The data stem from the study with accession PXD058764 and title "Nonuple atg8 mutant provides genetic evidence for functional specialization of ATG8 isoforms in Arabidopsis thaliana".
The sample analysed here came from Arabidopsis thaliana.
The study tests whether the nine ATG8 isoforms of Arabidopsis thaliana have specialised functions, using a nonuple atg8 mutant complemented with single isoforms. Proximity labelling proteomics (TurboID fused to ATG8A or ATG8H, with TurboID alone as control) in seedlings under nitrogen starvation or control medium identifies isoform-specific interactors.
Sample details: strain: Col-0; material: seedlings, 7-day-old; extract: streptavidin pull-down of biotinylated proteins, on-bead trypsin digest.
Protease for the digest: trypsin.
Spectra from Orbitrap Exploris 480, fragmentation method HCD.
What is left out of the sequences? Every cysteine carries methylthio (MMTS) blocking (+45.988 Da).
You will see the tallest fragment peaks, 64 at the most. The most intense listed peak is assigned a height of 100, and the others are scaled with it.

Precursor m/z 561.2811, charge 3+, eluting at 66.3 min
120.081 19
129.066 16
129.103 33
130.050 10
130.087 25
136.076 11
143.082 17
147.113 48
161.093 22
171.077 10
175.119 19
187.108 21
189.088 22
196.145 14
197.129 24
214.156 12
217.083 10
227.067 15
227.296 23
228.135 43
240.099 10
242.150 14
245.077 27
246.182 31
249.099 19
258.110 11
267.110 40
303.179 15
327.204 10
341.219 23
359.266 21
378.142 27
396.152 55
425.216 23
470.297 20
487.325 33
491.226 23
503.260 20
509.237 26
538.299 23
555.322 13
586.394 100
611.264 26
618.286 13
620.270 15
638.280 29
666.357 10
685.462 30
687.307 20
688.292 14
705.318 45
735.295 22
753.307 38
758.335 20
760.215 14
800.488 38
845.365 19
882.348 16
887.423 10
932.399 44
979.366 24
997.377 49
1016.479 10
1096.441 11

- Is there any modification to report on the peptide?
  Nope.

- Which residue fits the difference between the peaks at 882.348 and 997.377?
  The two peaks differ by 115.029; this matches aspartate (D), residue mass 115.027.

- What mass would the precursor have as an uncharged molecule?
  The expression (m/z − 1.00728) × 3 evaluates to 1680.821 Da.

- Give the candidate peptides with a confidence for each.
  * EHELEDEDVVQIVK (99%)

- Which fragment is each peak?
  147.113 -> y1, 246.182 -> y2, 359.266 -> y3, 487.325 -> y4, 586.394 -> y5, 685.462 -> y6, 800.488 -> y7, 267.110 -> b2, 396.152 -> b3, 509.237 -> b4, 638.280 -> b5, 753.307 -> b6, 882.348 -> b7, 997.377 -> b8, 1096.441 -> b9, 129.103 -> y1-H2O, 130.087 -> y1-NH3, 470.297 -> y4-NH3, 249.099 -> b2-H2O, 378.142 -> b3-H2O, 491.226 -> b4-H2O, 620.270 -> b5-H2O, 735.295 -> b6-H2O, 979.366 -> b8-H2O, 214.156 -> int. QI-CO, 217.083 -> int. ED-CO, 227.067 -> int. ED-H2O, 228.135 -> int. VQ, 242.150 -> int. QI, 245.077 -> int. ED, 327.204 -> int. VVQ, 341.219 -> int. VQI

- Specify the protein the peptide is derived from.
  Developmentally-regulated G-protein 3 (DRG3, Q9SVA6), residues 354 to 367.